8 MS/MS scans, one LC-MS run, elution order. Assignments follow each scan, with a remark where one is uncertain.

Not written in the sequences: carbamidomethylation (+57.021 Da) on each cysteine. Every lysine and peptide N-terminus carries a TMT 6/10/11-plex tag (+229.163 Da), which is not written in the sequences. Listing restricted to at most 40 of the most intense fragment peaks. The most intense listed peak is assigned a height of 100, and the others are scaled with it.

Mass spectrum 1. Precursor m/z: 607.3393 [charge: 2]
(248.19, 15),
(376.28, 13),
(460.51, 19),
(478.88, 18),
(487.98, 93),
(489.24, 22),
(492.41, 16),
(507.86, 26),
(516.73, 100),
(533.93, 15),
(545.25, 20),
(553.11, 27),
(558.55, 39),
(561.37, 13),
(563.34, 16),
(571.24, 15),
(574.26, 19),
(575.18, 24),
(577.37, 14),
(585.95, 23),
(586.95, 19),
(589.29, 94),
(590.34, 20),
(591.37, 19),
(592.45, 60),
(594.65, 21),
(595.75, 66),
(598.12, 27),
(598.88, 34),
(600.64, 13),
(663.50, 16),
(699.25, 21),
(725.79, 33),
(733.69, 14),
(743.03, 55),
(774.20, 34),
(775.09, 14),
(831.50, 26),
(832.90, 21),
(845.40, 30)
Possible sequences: unassigned

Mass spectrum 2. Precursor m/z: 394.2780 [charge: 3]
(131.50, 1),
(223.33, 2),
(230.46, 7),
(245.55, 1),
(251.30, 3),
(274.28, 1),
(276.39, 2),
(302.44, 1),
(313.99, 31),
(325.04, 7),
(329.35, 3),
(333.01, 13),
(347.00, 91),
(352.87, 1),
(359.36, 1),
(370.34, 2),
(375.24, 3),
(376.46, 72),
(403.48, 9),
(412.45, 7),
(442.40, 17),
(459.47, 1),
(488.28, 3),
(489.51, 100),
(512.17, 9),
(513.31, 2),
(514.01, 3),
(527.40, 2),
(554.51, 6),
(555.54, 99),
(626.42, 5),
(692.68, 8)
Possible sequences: unidentified

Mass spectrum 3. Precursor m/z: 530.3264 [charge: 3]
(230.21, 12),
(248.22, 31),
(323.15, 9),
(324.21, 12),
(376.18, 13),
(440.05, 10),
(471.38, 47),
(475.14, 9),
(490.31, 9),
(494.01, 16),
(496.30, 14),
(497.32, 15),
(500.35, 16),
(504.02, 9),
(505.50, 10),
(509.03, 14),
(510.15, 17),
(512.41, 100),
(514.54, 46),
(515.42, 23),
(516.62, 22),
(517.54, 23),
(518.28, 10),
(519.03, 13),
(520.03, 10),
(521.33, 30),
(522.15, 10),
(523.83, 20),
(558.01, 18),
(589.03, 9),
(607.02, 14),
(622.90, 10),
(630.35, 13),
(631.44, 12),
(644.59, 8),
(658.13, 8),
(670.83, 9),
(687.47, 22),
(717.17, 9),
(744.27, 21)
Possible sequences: none found

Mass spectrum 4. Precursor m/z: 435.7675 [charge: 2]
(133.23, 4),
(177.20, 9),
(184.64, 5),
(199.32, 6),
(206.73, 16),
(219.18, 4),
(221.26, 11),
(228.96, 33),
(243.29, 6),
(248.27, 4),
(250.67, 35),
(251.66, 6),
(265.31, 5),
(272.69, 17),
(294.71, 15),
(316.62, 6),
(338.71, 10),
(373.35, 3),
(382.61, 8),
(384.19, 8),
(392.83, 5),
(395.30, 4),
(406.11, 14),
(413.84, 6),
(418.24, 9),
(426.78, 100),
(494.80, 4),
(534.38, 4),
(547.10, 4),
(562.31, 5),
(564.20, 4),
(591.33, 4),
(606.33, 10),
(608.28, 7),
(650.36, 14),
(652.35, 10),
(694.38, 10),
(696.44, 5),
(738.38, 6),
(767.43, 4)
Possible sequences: unidentified

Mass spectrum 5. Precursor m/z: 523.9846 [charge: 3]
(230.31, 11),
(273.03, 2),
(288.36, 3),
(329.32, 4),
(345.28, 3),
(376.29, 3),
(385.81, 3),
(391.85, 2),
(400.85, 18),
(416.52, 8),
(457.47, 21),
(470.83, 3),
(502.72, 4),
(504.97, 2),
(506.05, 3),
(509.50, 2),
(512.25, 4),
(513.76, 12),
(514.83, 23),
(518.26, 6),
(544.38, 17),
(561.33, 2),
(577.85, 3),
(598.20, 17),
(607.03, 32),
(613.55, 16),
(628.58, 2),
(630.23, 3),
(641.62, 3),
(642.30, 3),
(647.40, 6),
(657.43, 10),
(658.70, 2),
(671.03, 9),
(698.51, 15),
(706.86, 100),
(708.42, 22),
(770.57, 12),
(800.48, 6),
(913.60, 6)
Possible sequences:
1. ARGQGATAGGLLLR (0.80)
Fragment matches:
* 288.36 = y2
* 385.81 = b6++
* 400.85 = y8++
* 457.47 = b2
* 518.26 = parent-H2O+++
* 628.58 = y6
* 698.51 = b13++
* 770.57 = b6
* 800.48 = y8

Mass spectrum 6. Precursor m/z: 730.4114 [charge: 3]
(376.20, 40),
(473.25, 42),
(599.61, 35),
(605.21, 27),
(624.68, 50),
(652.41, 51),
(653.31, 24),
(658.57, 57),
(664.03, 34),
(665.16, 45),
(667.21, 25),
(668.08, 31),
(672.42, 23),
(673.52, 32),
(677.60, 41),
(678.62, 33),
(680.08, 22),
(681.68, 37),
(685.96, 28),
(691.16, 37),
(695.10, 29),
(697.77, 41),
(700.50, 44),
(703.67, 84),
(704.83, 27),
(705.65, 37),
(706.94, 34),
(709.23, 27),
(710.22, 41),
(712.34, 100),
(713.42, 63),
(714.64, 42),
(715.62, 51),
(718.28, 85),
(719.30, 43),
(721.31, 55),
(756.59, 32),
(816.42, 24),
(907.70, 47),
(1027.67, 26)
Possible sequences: unknown

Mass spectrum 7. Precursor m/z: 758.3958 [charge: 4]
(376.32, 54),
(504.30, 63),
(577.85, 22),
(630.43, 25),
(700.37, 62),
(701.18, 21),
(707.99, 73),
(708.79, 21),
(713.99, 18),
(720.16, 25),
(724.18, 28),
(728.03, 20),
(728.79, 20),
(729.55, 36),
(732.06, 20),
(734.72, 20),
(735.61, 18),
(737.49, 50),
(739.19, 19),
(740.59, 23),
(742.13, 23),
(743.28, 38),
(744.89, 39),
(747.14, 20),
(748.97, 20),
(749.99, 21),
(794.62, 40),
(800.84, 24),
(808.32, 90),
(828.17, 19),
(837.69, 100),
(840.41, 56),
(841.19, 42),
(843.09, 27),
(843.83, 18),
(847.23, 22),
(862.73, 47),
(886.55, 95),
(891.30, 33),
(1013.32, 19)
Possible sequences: none found

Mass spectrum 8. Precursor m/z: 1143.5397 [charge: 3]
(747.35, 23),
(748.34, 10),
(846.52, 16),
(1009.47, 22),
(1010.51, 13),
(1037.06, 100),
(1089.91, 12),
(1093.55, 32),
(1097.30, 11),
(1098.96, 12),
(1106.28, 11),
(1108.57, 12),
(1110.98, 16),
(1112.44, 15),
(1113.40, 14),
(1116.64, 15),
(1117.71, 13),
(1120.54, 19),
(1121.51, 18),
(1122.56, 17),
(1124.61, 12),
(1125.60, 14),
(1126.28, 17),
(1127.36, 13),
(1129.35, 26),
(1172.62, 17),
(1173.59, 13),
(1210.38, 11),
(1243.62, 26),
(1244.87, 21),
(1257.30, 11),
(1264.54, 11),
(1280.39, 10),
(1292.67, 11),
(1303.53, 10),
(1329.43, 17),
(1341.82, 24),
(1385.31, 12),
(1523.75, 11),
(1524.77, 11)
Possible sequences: no reliable match

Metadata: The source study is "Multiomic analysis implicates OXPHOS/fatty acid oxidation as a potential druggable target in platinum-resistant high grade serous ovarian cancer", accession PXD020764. The sample under study is from Homo sapiens. Paired high grade serous ovarian cancer cell lines taken from three patients before and after acquiring platinum resistance were treated with carboplatin (8 and 24 hours) or vehicle, in biological triplicate, and profiled by multiomics to find pathways linked to resistance. These runs are the acetylome of the cell lines, multiplexed as six TMT-10plex groups, each with a pooled bridge channel. Experimental condition: material: cells; health: high grade serous ovarian cancer; extract: acetyl-lysine peptide enrichment (acetylome); multiplexed conditions: cell line pairs (platinum-sensitive and resistant), carboplatin 8 h, 24 h or vehicle, plus bridge channel. Peptides were produced with trypsin as the protease. Which instrument and fragmentation? Orbitrap Fusion and CID. Fragment tolerance: 0.5 m/z.